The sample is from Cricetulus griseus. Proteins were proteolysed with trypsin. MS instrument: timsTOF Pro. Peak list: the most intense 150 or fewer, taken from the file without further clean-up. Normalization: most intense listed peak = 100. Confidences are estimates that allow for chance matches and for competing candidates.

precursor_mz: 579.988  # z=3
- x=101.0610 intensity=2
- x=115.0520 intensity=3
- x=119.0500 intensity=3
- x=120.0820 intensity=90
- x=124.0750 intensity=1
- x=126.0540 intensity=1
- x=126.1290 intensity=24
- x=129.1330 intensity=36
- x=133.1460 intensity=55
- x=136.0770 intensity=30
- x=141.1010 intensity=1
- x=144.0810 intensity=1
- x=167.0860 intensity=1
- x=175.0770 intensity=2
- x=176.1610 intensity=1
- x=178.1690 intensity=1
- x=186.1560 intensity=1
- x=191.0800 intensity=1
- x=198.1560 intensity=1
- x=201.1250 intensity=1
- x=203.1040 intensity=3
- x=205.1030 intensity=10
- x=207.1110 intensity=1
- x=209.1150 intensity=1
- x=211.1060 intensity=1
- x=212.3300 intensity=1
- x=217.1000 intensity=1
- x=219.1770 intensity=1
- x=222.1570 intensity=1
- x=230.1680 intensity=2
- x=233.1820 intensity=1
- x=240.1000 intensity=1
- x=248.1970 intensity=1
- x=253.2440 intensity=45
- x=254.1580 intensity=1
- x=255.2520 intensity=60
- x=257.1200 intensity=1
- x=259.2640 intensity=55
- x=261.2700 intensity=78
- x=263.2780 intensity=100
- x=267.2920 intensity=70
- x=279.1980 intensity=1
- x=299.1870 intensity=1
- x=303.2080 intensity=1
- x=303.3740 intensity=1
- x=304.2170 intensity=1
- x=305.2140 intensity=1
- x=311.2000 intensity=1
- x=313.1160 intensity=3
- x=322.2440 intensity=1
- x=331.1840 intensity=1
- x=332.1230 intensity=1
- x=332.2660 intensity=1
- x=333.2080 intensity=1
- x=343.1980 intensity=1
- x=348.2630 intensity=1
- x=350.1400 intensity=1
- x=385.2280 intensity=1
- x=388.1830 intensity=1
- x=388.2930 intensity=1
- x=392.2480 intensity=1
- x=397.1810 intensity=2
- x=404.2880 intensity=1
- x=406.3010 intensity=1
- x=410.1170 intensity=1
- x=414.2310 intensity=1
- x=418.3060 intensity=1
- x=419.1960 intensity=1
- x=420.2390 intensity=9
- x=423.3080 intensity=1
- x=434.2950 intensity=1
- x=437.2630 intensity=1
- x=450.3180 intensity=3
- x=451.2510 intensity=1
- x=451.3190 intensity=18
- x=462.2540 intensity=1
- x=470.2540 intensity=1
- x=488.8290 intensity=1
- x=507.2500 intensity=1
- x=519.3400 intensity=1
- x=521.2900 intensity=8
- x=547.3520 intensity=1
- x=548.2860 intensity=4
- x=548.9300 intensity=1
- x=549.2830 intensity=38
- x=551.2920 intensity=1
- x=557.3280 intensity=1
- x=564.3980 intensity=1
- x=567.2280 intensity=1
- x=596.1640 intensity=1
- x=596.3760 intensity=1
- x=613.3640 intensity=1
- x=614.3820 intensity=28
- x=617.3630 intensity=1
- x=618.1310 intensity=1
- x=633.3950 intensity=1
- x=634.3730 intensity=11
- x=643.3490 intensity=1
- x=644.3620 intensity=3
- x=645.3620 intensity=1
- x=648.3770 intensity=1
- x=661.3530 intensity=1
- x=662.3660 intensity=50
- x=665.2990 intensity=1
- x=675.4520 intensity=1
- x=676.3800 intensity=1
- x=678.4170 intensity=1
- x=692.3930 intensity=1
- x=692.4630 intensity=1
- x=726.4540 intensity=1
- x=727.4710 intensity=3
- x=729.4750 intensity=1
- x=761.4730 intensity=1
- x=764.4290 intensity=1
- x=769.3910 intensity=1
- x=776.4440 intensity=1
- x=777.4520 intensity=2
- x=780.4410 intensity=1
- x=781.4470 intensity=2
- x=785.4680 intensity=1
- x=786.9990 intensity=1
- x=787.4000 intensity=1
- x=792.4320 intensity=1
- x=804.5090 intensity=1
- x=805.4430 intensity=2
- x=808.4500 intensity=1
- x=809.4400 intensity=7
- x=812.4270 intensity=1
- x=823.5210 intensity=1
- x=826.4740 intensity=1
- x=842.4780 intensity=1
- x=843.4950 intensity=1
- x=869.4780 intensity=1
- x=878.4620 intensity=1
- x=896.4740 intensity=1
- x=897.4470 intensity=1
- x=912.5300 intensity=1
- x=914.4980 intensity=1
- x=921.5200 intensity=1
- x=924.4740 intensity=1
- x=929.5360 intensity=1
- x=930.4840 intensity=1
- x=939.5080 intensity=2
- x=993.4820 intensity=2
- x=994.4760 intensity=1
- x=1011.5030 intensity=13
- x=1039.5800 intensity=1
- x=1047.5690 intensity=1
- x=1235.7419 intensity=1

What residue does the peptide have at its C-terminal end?
Residue: lysine (K).

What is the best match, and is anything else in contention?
{"[+304.2071]-DELFSDIYK[+304.2071]": "secure"}

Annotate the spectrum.
120.0820 (imm F) | 126.1290 (reporter ion) | 129.1330 (reporter ion) | 133.1460 (reporter ion) | 136.0770 (imm Y) | 299.1870 (y2-NH3++) | 305.2140 (cleaved tag) | 392.2480 (a1) | 420.2390 (b1) | 434.2950 (y1-NH3) | 451.3190 (y1) | 521.2900 (a2) | 549.2830 (b2) | 596.3760 (y2-H2O) | 614.3820 (y2) | 634.3730 (a3) | 644.3620 (b3-H2O) | 645.3620 (b3-H2O M+1) | 662.3660 (b3) | 727.4710 (y3) | 809.4400 (b4) | 842.4780 (y4) | 869.4780 (prec++) | 878.4620 (b5-H2O) | 896.4740 (b5) | 929.5360 (y5) | 993.4820 (b6-H2O) | 1011.5030 (b6)

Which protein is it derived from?
Translationally-controlled tumor protein (Tpt1, A0A8C2MTK2), residues 11 to 19.